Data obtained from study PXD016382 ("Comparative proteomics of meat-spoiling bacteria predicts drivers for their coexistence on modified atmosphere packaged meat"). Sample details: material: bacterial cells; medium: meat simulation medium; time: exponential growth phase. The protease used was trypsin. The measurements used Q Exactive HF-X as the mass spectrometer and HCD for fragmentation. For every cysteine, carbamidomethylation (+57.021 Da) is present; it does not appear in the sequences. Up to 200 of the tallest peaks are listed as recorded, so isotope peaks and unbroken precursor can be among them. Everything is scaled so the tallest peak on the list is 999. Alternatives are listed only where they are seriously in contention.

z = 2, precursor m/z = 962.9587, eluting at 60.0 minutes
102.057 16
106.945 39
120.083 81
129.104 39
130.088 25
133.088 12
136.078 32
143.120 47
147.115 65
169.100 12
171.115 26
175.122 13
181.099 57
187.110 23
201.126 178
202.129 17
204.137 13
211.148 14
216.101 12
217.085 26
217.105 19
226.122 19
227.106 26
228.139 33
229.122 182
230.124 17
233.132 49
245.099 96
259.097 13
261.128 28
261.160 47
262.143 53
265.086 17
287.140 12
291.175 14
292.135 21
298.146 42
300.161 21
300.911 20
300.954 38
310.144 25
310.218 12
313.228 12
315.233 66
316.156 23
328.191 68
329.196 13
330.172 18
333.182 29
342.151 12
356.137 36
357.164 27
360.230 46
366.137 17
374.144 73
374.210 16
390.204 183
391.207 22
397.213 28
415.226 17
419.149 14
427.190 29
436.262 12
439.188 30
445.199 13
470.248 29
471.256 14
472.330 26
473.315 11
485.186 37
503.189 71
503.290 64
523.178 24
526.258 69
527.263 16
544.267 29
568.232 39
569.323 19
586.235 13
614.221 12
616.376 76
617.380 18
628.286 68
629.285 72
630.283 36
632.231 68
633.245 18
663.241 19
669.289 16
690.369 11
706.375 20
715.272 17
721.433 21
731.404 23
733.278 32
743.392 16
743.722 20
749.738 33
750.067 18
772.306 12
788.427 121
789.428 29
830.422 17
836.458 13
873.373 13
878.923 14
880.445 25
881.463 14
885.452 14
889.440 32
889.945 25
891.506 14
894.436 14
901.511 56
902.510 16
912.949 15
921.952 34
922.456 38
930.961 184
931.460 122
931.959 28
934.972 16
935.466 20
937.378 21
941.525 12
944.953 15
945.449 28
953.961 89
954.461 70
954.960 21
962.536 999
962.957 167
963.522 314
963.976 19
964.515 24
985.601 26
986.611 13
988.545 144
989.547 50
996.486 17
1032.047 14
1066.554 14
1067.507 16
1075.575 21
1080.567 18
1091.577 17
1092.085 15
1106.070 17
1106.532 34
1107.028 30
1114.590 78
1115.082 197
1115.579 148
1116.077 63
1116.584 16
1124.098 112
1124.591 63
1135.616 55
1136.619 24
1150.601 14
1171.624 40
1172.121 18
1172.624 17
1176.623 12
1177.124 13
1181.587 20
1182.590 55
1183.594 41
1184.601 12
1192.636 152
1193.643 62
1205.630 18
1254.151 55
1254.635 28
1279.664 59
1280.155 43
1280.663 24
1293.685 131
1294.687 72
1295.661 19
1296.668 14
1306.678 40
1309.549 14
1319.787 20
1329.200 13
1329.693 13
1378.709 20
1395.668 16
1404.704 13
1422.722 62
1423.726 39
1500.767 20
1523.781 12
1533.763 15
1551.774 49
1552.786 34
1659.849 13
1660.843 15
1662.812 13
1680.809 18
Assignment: M[Oxidation]PEEETGFSLGDLLGADK
ID confidence: 0.99
Other possibilities: n/a
PTMs: oxidation on M1
Molecular formula: C82H129N19O32S
Theoretical neutral mass: 1923.8772 Da
Mass error: +13.3 ppm
Species: Brochothrix thermosphacta
Precursor neutral mass: 1923.903 Da
Stretches of unproven order: none
Peak identities: [(102.057, "imm E"), (120.083, "imm F"), (129.104, "y1-H2O"), (130.088, "y1-NH3"), (147.115, "y1"), (181.099, "b2-CH4SO"), (217.105, "a2"), (245.099, "b2"), (262.143, "y2"), (292.135, "int. GFS"), (310.144, "b3-CH4SO"), (316.156, "y3-NH3"), (333.182, "y3"), (374.144, "b3"), (390.204, "y4"), (391.207, "y4 iso1"), (439.188, "b4-CH4SO"), (503.189, "b4"), (503.290, "y5"), (568.232, "b5-CH4SO"), (614.221, "b5-H2O"), (616.376, "y6"), (617.380, "y6 iso1"), (632.231, "b5"), (715.272, "b6-H2O"), (731.404, "y7"), (733.278, "b6"), (788.427, "y8"), (789.428, "y8 iso1"), (873.373, "b8-CH4SO"), (889.440, "y17 2+"), (889.945, "y17 2+ iso1"), (901.511, "y9"), (902.510, "y9 iso1"), (930.961, "precursor-CH4SO 2+"), (931.460, "precursor-CH4SO 2+ iso1"), (931.959, "precursor-CH4SO 2+ iso2"), (937.378, "b8"), (953.961, "precursor-H2O 2+"), (954.461, "precursor-H2O 2+ iso1"), (954.960, "precursor-H2O 2+ iso2"), (962.957, "precursor 2+"), (988.545, "y10"), (989.547, "y10 iso1"), (1135.616, "y11"), (1136.619, "y11 iso1"), (1192.636, "y12"), (1193.643, "y12 iso1"), (1293.685, "y13"), (1294.687, "y13 iso1"), (1309.549, "b12"), (1422.722, "y14"), (1423.726, "y14 iso1"), (1533.763, "y15-H2O"), (1551.774, "y15"), (1552.786, "y15 iso1"), (1662.812, "y16-H2O"), (1680.809, "y16")]
Probable co-eluting peptide: DIVSELPGAMIVHKDEWGADTFLVGGK, charge 3, m/z 962.17; its peaks: y2 204.137, b2 229.122, y3 261.160, b3 328.191, y4 360.230, b4 415.226, y5 473.315, b5 544.267, y7 721.433, y8 836.458, y11 1150.601